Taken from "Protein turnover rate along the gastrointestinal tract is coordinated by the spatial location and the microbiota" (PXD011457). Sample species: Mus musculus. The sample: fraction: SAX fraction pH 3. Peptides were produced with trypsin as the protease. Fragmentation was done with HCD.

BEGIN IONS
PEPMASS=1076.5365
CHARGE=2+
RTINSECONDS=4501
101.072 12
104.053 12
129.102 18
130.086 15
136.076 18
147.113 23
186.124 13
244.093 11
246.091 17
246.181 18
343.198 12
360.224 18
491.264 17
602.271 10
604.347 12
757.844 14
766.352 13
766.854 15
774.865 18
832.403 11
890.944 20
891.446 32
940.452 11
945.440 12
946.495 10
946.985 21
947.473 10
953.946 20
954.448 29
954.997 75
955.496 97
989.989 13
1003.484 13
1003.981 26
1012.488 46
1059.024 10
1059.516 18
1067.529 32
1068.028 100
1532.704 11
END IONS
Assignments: 147.113 -> y1+; 246.181 -> y2+; 360.224 -> y3+; 491.264 -> y4+; 604.347 -> y5+; 954.997 -> y15++; 244.093 -> b2+; 602.271 -> b5+; 774.865 -> b12++; 953.946 -> b15++; 1003.484 -> b16++; 129.102 -> y1-H2O+; 130.086 -> y1-NH3+; 343.198 -> y3-NH3+; 766.352 -> b12-NH3++; 945.440 -> b15-NH3++; 101.072 -> a1+; 1067.529 -> parent-H2O++; 1068.028 -> parent-NH3++; 246.091 -> internal MN; 104.053 -> M immonium; 136.076 -> Y immonium; 766.854 -> b12-NH3++ M+1; 954.448 -> b15++ M+1; 955.496 -> y15++ M+1; 1003.981 -> b16++ M+1
Top candidate: QDMARQLREYQELMNVK - confident
Theoretical neutral mass: 2151.0565 Da | Share of listed intensity explained: 73% | Backbone bonds with an ion: 7 of 16 | Observed mass: 2151.058 Da | Residues the ladder does not order: Q1-D2, M3-R5, Q6-E12